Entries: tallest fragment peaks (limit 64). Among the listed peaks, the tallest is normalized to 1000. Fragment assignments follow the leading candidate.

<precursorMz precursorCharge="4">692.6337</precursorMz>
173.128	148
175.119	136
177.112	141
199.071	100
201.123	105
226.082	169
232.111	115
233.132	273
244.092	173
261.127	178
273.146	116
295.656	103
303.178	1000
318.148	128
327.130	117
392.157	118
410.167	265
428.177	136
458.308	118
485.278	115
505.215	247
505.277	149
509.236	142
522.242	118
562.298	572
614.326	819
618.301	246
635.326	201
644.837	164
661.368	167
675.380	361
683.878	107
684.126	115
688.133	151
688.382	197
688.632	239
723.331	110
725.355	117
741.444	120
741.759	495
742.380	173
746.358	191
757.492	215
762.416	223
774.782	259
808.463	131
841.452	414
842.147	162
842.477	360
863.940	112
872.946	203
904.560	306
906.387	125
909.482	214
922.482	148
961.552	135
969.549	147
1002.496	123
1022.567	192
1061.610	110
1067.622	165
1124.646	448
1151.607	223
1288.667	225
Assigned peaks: {"y1": 175.119, "y2": 303.178, "y5": 614.326, "y6": 742.380, "y7": 841.452, "y8": 969.549, "y8^2": 485.278, "y19^3": 741.759, "y20^3": 774.782, "y21^3": 808.463, "y22^3": 842.147, "b2": 244.092, "y6-NH3": 725.355, "b2-H2O": 226.082, "b3-H2O": 327.130, "b4-H2O": 428.177, "parent-H2O^4": 688.133, "parent-NH3^4": 688.382, "parent-NH3^4+i": 688.632, "y22^3+i": 842.477}
Top hit: ENTTVAELKRMIEGILKVQPVDQR
How sure: good
Next best: none found
PTMs: none | Chemical formula: C119H207N35O38S | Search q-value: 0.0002 | Source protein: Elongin-B (EloB, O44226) | Measured neutral mass: 2766.506 Da
Likely interfering peptide: M(+15.99)LGYFSLVGLLR (2+, m/z 692.89): b2 261.127, b3 318.148, y4 458.308, y7 757.492, y8 904.560, y9 1067.622, y10 1124.646

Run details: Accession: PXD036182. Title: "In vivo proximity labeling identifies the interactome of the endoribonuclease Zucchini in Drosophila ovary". Organism of origin: Drosophila melanogaster. Recorded for this sample: material: ovary; genotype: transgenic Zucchini-TurboID; treatment: bait: Zucchini-TurboID; extract: streptavidin-enriched biotinylated peptides. Digestion protease: trypsin. Instrument used: Orbitrap Eclipse. Fragmentation used: HCD.